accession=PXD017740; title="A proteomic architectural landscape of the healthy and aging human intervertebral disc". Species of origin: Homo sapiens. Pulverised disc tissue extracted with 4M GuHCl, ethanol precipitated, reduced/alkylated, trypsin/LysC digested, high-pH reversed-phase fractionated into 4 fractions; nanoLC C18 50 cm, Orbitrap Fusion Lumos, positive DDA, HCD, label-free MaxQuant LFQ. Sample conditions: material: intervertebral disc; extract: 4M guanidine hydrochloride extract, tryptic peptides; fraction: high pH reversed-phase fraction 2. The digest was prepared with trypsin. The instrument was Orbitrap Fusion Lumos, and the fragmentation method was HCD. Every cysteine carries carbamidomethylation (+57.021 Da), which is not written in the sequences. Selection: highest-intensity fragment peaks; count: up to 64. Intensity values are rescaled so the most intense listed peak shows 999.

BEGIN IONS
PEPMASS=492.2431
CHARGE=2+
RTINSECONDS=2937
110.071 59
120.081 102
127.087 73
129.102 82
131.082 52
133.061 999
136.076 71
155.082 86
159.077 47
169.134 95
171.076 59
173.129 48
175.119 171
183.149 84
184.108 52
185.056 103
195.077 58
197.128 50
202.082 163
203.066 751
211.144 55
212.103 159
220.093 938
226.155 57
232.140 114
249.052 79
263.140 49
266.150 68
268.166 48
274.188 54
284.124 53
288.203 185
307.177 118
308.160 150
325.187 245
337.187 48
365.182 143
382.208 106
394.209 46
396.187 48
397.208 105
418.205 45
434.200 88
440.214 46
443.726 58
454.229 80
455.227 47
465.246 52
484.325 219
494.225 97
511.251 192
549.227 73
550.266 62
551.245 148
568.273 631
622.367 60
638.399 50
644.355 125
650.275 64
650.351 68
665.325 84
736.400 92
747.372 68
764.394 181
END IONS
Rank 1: NPLGEGPVSN
P(correct): 99%
Modifications: none
Theoretical neutral mass: 982.4720 Da
Mass error: -0.3 ppm
Share of listed intensity explained: 71%
Bond coverage: 8 of 9
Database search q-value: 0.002
Source protein: Target of Nesh-SH3 (ABI3BP, Q7Z7G0)
Residues: 908-917
Protein's organism: Homo sapiens
Termini: one end was not made by the enzyme
Order not fixed by the main ion series: N1-P2
Peak annotations: 133.061 (y1); 220.093 (y2); 203.066 (y2-NH3); 568.273 (b6); 325.187 (b3); 511.251 (b5); 764.394 (b8); 202.082 (y2-H2O); 212.103 (b2); 308.160 (b3-NH3); 551.245 (b6-NH3); 365.182 (b4-NH3); 307.177 (b3-H2O); 382.208 (b4); 397.208 (internal PLGE); 494.225 (b5-NH3); 169.134 (internal PV-CO); 736.400 (a8); 155.082 (internal GP); 665.325 (b7); 183.149 (internal PL-CO); 454.229 (internal PLGEG); 127.087 (internal GP-CO); 747.372 (b8-NH3); 550.266 (b6-H2O); 195.077 (b2-NH3); 211.144 (internal PL); 284.124 (internal EGP); 184.108 (a2); 197.128 (internal PV); 268.166 (internal PLG); 455.227 (y5-H2O)